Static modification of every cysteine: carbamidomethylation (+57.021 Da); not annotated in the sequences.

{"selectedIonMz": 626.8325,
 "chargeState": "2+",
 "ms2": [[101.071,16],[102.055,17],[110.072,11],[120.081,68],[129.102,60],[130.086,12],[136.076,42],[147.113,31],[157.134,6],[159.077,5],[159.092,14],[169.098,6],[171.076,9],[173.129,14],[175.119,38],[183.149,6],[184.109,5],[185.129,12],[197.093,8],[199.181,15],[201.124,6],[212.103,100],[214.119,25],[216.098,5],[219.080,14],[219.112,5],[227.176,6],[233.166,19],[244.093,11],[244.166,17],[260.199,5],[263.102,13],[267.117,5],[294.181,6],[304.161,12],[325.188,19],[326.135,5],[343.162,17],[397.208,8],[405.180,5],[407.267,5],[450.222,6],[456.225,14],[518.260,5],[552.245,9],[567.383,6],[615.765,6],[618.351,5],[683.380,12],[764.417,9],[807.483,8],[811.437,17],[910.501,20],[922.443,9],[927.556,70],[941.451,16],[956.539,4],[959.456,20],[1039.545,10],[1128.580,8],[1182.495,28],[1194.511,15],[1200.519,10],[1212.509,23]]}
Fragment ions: y1 +K 147.113; y2 +F 294.181; y3 +I 407.267; y5 +FE 683.380; y6 +Q 811.437; y7 +V 910.501; y8 +E 1039.545; b2 +VN 214.119; b3 +E 343.162; y1-H2O 129.102; y1-NH3 130.086; b2-NH3 197.093; b3-NH3 326.135; internal QFE 405.180; internal QFEI 518.260; immonium Q 101.071; immonium E 102.055; immonium F 120.081
What it could be:
1. VNEVQFEIFK: 99%
Mods: none
Chemical formula: C59H89N13O17
Monoisotopic mass: 1251.6499 Da
Mass error: +0.4 ppm
Precursor neutral mass: 1251.650 Da
Residues whose order the peaks leave open: V1-N2, F6-E7

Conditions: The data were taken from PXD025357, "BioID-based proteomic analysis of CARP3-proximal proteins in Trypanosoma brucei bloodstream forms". Material from Trypanosoma brucei was analysed. Sample conditions: material: cells; time: bloodstream form. The peptides result from digestion with trypsin. The spectra were recorded on Q Exactive. Note that fragments of known charge are reported as if singly charged.